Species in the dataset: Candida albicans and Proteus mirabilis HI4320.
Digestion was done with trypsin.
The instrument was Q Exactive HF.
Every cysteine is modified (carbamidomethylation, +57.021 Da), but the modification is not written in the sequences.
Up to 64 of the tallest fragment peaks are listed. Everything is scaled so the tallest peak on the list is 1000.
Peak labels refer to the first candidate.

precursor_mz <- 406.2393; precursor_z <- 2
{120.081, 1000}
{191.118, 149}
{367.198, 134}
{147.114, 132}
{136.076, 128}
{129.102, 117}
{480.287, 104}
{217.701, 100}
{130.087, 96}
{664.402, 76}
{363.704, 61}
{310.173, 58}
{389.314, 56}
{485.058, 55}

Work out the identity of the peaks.
120.081,F immonium
191.118,a2
367.198,y3
147.114,y1
136.076,Y immonium
129.102,y1-H2O
480.287,y4
130.087,y1-NH3
664.402,y6
310.173,y2

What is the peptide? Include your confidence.
FAILGYK - 99%

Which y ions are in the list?
y1, y2, y3, y4 and y6.